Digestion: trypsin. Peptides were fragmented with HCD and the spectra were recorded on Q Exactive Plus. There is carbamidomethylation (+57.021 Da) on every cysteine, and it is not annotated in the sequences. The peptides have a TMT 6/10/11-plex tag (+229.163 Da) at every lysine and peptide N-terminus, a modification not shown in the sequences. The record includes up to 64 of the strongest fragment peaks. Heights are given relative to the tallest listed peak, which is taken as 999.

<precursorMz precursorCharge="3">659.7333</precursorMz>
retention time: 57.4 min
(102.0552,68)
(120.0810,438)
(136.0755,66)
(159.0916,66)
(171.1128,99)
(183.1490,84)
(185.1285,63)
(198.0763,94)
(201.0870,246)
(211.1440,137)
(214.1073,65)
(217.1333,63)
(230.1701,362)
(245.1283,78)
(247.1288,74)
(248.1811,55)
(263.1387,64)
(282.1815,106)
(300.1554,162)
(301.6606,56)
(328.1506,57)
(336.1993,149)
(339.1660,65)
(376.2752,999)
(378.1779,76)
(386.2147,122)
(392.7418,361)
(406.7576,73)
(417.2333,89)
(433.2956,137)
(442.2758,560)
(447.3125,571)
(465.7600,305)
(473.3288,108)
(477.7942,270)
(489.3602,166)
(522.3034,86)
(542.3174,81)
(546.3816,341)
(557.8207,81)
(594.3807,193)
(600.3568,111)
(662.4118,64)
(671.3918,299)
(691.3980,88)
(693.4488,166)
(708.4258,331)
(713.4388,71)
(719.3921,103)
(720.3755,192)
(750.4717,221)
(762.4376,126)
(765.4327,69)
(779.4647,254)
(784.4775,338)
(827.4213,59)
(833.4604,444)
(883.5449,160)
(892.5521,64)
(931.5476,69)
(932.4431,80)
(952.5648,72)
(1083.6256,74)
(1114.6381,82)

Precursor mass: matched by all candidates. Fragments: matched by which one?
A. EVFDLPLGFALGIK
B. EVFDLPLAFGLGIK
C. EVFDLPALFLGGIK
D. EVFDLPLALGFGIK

The peptide is EVFDLPLALGFGIK (D). Matched b and y ion counts: 5 for A, 6 for B, 6 for C and 8 for D.

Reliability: high
Ion assignments:
102.06 imm(E)
120.08 imm(F)
230.17 intact tag
282.18 int(PLA)
376.28 y1
489.36 y2
546.38 y3
693.45 y4
720.38 b4
750.47 y5
833.46 b5
1114.64 b8